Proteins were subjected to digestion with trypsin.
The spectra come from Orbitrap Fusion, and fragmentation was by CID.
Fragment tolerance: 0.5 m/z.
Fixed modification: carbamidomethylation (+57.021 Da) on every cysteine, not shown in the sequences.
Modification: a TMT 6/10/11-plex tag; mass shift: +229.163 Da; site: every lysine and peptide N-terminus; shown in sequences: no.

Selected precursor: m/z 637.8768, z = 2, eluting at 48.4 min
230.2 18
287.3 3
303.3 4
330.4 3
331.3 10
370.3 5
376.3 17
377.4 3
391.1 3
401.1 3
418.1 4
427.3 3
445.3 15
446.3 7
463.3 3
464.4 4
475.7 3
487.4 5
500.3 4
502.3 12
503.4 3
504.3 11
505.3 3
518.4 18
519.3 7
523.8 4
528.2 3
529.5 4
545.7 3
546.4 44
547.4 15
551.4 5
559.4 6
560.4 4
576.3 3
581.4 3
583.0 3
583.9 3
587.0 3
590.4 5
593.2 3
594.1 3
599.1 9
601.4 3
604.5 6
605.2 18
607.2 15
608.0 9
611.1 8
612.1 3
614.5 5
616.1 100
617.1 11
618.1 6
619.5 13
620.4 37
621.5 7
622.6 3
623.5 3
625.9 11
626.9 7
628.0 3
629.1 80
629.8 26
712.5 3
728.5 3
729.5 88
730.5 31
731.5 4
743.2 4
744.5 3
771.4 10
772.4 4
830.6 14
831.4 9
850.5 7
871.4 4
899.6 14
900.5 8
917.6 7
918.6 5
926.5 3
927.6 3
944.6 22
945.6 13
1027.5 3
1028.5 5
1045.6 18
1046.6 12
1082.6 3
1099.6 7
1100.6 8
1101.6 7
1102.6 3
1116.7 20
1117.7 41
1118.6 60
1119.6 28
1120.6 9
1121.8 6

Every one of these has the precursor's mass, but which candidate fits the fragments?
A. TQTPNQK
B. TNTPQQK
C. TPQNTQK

B. b and y ions that find a matching peak: 8 for A, 10 for B and 7 for C.

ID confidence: fairly confident, 95%
Identified fragments:
a1: 303.3
b1: 331.3
y1: 376.3
y1 13C: 377.4
b2-H2O: 427.3
b2: 445.3
y2-NH3: 487.4
y2: 504.3
y2 13C: 505.3
a3: 518.4
b3: 546.4
b3 13C: 547.4
parent-H2O++: 629.1
y4-NH3: 712.5
y4: 729.5
y4 13C: 730.5
b5: 771.4
b5 13C: 772.4
y5: 830.6
y5 13C: 831.4
b6: 899.6
b6 13C: 900.5
y6: 944.6
y6 13C: 945.6